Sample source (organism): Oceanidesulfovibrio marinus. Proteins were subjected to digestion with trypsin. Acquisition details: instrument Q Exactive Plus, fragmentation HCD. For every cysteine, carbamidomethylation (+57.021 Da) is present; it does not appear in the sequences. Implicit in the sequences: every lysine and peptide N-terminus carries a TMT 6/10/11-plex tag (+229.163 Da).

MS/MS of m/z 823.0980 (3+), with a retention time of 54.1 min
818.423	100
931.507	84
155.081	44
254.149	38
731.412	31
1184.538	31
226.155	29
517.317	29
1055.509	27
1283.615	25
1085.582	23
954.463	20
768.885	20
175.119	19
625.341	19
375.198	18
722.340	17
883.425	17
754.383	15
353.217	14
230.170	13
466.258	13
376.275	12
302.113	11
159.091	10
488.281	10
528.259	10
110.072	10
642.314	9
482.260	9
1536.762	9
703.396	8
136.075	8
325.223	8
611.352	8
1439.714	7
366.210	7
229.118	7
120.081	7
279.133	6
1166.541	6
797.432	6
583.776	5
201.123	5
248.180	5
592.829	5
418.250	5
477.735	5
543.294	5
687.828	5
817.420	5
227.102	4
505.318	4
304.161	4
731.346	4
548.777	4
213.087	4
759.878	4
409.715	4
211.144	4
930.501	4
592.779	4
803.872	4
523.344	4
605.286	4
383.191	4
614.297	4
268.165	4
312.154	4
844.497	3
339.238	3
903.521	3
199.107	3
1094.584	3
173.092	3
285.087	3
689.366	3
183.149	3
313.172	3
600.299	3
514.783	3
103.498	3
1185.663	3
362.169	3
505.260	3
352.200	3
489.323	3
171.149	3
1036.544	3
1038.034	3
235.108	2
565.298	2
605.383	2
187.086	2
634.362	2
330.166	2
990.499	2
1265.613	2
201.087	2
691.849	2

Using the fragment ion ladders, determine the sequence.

The uncharged mass of the precursor at m/z 823.0980 (3+) is 2466.272 Da.

From a start of water plus a proton (19.018), the y ions read from the C-terminal end:
y1 175.119: +156.101 = R
y2 304.161: +129.042 = E
y3 375.198: +71.037 = A
y4 488.281: +113.083 = L/I
y5 625.341: +137.060 = H
y6 754.383: +129.042 = E
y7 883.425: +129.042 = E
y8 954.463: +71.038 = A
y9 1055.509: +101.046 = T
y11 1283.615: +228.106 = possibly D + L/I, or E + V, or M + P (order not shown)
y ion 1439.714: +156.099 = possibly R, or G + V (order not shown)
y ion 1536.762: +97.048 = P
The last y ion falls 930.52 short of MH+, which corresponds to a gap of unknown composition

In the b series, reading runs from the N-terminus and begins at a proton (1.007):
b2 418.250: +417.243 = possibly G + M, or S + T, after taking off the terminal +229.16 (order not shown)
b3 517.317: +99.067 = V
b4 703.396: +186.079 = W
b5 818.423: +115.027 = D
b6 931.507: +113.084 = L/I
b8 1085.582: +154.075 = possibly G + P (order not shown)

Across the two ladders, b 1085.582 to the complement of y 1439.714: 57.01 = G
Across the two ladders, b 1085.582 to the complement of y 1283.615: 99.09 = V

Putting the steps together: {417.243}VWDLPGV{228.106}TAEEHLAER. This is not a full sequence. L is written for L/I.

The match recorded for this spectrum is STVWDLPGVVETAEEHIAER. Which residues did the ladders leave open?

- [TMT6plex]-ST: calculated 417.243, observed 417.243
- VE: calculated 228.111, observed 228.106
The peptide's calculated mass is 2466.259 Da.

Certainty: 99%
Interpreted peaks: b5 = 818.423; b6 = 931.507; int. PG = 155.081; int. PGV = 254.149; b3 = 517.317; y9 = 1055.509; y11 = 1283.615; b8 = 1085.582; y8 = 954.463; y14++ = 768.885; y1 = 175.119; y5 = 625.341; y3 = 375.198; y7 = 883.425; y6 = 754.383; int. PGVV = 353.217; intact tag = 230.170; int. WD = 302.113; imm. W = 159.091; y4 = 488.281; y9++ = 528.259; imm. H = 110.072; y11++ = 642.314; int. PGVVE = 482.260; y14 = 1536.762; b4 = 703.396; y13 = 1439.714; int. DL = 229.118; y10-H2O = 1166.541; y10-H2O++ = 583.776; int. TV = 201.123; b2 = 418.250; y8++ = 477.735; precursor-NH3+++ = 817.420; y2 = 304.161; y14-H2O++ = 759.878; int. LP = 211.144; y10++ = 592.779; int. DLPG = 383.191; int. LPG = 268.165; int. VET-H2O = 312.154; int. TA = 173.092; int. LP-CO = 183.149; y5++ = 313.172; a3 = 489.323; b17-H2O++ = 1038.034; int. VET = 330.166; b16++ = 990.499; y11-H2O = 1265.613; int. AE = 201.087; y12++ = 691.849
Probably mixed in: MLHWPDSMFSYIPEEK, 3+, precursor 823.42. Ions: y1 = 376.275; y2 = 505.318; b3 = 611.352; y3 = 634.362; y4 = 731.412; b4 = 797.432; y5 = 844.497; y7 = 1094.584